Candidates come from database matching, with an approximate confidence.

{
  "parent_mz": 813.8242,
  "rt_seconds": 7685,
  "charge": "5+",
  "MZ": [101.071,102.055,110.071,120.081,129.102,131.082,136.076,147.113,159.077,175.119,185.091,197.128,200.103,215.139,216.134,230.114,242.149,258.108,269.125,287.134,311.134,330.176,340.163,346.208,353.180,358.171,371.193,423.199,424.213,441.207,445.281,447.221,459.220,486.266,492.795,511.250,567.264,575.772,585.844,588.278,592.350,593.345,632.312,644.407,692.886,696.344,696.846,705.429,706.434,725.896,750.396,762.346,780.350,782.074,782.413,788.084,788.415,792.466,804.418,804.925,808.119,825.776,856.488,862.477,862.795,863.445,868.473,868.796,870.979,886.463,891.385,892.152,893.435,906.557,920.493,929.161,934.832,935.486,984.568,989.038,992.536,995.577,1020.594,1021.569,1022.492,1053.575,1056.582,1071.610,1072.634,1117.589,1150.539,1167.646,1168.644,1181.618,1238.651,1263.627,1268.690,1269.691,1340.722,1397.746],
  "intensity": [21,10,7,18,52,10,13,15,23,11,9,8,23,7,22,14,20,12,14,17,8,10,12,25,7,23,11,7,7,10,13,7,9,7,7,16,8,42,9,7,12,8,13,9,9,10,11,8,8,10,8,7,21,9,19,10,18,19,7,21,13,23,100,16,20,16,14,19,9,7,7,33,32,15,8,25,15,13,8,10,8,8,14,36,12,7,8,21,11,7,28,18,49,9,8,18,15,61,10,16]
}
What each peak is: no assignments
Sequences that fit: no confident match
Precursor neutral mass: 4064.085 Da

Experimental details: Organism(s): Mus musculus. Enzymatic digestion was performed using trypsin.